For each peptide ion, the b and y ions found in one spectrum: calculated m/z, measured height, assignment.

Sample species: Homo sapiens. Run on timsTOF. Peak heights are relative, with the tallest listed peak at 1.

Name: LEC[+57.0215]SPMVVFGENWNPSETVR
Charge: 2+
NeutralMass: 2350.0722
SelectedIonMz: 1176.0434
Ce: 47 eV
peaks:
- [375.235, 0.53, "y3"]
- [490.197, 0.57, "b4"]
- [688.362, 0.33, "y6"]
- [718.290, 0.69, "b6"]
- [802.405, 0.47, "y7"]
- [817.358, 0.59, "b7"]
- [916.427, 0.28, "b8"]
- [988.485, 1.00, "y8"]
- [1063.495, 0.65, "b9"]
- [1102.528, 0.44, "y9"]
- [1435.660, 0.38, "y12"]
- [1534.729, 0.30, "y13"]
- [1663.724, 0.44, "b14"]

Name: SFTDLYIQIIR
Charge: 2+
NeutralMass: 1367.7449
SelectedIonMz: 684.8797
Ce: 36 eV
peaks:
- [235.108, 0.41, "b2"]
- [288.203, 0.24, "y2"]
- [336.155, 0.84, "b3"]
- [401.287, 0.41, "y3"]
- [451.182, 0.66, "b4"]
- [529.346, 0.37, "y4"]
- [564.266, 0.26, "b5"]
- [642.430, 0.55, "y5"]
- [727.330, 0.17, "b6"]
- [805.493, 1.00, "y6"]
- [918.577, 0.30, "y7"]
- [968.472, 0.17, "b8"]
- [1033.604, 0.41, "y8"]
- [1134.652, 0.15, "y9"]

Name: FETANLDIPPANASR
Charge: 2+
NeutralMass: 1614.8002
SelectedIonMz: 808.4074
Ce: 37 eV
peaks:
- [378.166, 0.95, "b3"]
- [449.203, 0.62, "b4"]
- [563.246, 1.00, "b5"]
- [615.321, 0.53, "y6"]
- [676.330, 0.43, "b6"]
- [712.374, 0.99, "y7"]
- [791.357, 0.82, "b7"]
- [825.458, 0.82, "y8"]
- [904.441, 0.71, "b8"]
- [940.485, 0.84, "y9"]
- [1053.569, 0.44, "y10"]
- [1167.612, 0.58, "y11"]
- [1339.696, 0.45, "y13"]

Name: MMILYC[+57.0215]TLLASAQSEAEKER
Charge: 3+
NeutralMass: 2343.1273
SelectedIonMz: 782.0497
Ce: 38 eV
peaks:
- [263.088, 0.35, "b2"]
- [304.162, 0.23, "y2"]
- [376.172, 0.76, "b3"]
- [381.193, 0.46, "y6 2+"]
- [424.709, 0.40, "y7 2+"]
- [432.257, 0.42, "y3"]
- [489.256, 0.43, "b4"]
- [561.299, 0.19, "y4"]
- [567.773, 0.30, "y10 2+"]
- [603.291, 0.28, "y11 2+"]
- [632.336, 0.59, "y5"]
- [652.320, 0.25, "b5"]
- [659.833, 0.38, "y12 2+"]
- [716.376, 0.34, "y13 2+"]
- [761.379, 0.17, "y6"]
- [766.899, 0.31, "y14 2+"]
- [812.350, 0.13, "b6"]
- [846.915, 0.51, "y15 2+"]
- [848.411, 0.30, "y7"]
- [913.398, 0.15, "b7"]
- [928.446, 1.00, "y16 2+"]
- [976.469, 0.09, "y8"]
- [984.988, 0.89, "y17 2+"]
- [1026.482, 0.13, "b8"]
- [1041.530, 0.86, "y18 2+"]
- [1047.506, 0.14, "y9"]
- [1107.051, 0.23, "y19 2+"]
- [1134.539, 0.13, "y10"]
- [1139.566, 0.34, "b9"]
- [1205.576, 0.35, "y11"]
- [1318.660, 0.14, "y12"]
- [1368.672, 0.18, "b12"]
- [1431.744, 0.16, "y13"]
- [1532.792, 0.08, "y14"]

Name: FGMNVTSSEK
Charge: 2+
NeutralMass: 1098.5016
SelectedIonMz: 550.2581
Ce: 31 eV
peaks:
- [336.138, 0.40, "b3"]
- [363.187, 0.21, "y3"]
- [450.181, 0.27, "b4"]
- [450.219, 0.37, "y4"]
- [549.249, 0.21, "b5"]
- [551.267, 1.00, "y5"]
- [650.297, 0.28, "b6"]
- [650.336, 0.15, "y6"]
- [764.378, 0.94, "y7"]
- [895.419, 0.32, "y8"]
- [952.440, 0.39, "y9"]

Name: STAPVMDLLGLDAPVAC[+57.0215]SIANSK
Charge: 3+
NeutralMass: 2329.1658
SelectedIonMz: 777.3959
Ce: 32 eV
peaks:
- [348.188, 0.23, "y3"]
- [357.177, 0.12, "b4"]
- [419.225, 0.33, "y4"]
- [425.708, 0.24, "y8 2+"]
- [456.245, 0.18, "b5"]
- [475.242, 0.24, "y9 2+"]
- [523.769, 1.00, "y10 2+"]
- [532.309, 0.34, "y5"]
- [559.287, 0.32, "y11 2+"]
- [587.286, 0.44, "b6"]
- [619.341, 0.39, "y6"]
- [701.853, 0.37, "y14 2+"]
- [702.313, 0.25, "b7"]
- [758.395, 0.25, "y15 2+"]
- [779.372, 0.37, "y7"]
- [814.937, 0.19, "y16 2+"]
- [815.397, 0.11, "b8"]
- [850.409, 0.15, "y8"]
- [872.451, 0.10, "y17 2+"]
- [928.481, 0.18, "b9"]
- [937.971, 0.20, "y18 2+"]
- [949.477, 0.47, "y9"]
- [985.502, 0.28, "b10"]
- [987.505, 0.10, "y19 2+"]
- [1036.032, 0.27, "y20 2+"]
- [1046.530, 0.76, "y10"]
- [1071.550, 0.12, "y21 2+"]
- [1098.586, 0.19, "b11"]
- [1117.567, 0.34, "y11"]
- [1213.613, 0.25, "b12"]
- [1232.594, 0.16, "y12"]
- [1284.650, 0.14, "b13"]
- [1515.784, 0.14, "y15"]

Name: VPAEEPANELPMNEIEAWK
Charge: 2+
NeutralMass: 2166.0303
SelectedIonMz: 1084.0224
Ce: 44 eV
peaks:
- [526.251, 1.00, "b5"]
- [533.272, 0.40, "y4"]
- [808.384, 0.22, "b8"]
- [1050.510, 0.56, "b10"]
- [1117.535, 0.61, "y9"]
- [1230.619, 0.28, "y10"]
- [1278.604, 0.27, "b12"]
- [1359.661, 0.37, "y11"]

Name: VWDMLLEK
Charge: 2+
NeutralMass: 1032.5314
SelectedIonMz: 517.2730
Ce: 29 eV
peaks:
- [276.155, 0.41, "y2"]
- [389.239, 0.32, "y3"]
- [502.324, 0.49, "y4"]
- [532.222, 0.51, "b4"]
- [633.364, 0.86, "y5"]
- [645.307, 0.37, "b5"]
- [748.391, 1.00, "y6"]
- [758.391, 0.30, "b6"]
- [887.433, 0.32, "b7"]
- [934.470, 0.85, "y7"]

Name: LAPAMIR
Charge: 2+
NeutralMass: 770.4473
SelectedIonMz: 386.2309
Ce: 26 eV
peaks:
- [288.203, 0.63, "y2"]
- [353.218, 1.00, "b4"]
- [419.243, 0.62, "y3"]
- [484.259, 0.39, "b5"]
- [490.281, 0.53, "y4"]
- [587.333, 0.42, "y5"]
- [597.343, 0.54, "b6"]

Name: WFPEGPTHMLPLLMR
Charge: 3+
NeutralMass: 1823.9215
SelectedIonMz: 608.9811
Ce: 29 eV
peaks:
- [306.159, 0.69, "y2"]
- [334.155, 0.62, "b2"]
- [556.309, 0.70, "y9 2+"]
- [629.380, 0.85, "y5"]
- [633.346, 0.70, "y11 2+"]
- [697.868, 0.50, "y12 2+"]
- [714.325, 0.72, "b6"]
- [742.464, 0.37, "y6"]
- [746.394, 1.00, "y13 2+"]
- [819.928, 0.99, "y14 2+"]
- [873.505, 0.34, "y7"]